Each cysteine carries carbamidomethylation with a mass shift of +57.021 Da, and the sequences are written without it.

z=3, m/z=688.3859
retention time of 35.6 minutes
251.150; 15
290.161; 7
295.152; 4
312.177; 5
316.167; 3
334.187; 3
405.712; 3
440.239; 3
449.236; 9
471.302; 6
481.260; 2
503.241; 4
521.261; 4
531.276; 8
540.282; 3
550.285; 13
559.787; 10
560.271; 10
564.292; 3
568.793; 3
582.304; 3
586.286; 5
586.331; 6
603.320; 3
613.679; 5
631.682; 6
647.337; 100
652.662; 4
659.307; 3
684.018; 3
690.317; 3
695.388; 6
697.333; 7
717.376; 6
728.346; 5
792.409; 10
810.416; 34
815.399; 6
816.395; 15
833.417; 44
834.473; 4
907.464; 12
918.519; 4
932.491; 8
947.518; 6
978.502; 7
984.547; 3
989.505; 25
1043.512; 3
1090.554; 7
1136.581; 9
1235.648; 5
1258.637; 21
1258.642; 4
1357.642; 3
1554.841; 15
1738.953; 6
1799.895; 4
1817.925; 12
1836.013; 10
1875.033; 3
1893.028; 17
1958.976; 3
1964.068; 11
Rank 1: VAGPALATRPVAEIMDAKPR 90%
PTMs: none
Molecular formula: C90H155N27O26S
Taxon: Caulobacter vibrioides
Order not fixed by the main ion series: A7-I14, A17-R20
What each peak is: 471.302: y4; 586.331: y5; 631.682: y18+++; 717.376: y6; 834.473: y15++; 918.519: y17++; 1554.841: y14; 1738.953: y16; 1836.013: y17; 1875.033: y18-H2O; 1893.028: y18; 1964.068: y19

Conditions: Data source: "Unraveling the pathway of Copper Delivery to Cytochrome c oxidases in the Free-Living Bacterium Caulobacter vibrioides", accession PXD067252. Organism: Caulobacter vibrioides NA1000. Cleaved with trypsin. These spectra were measured on timsTOF Pro.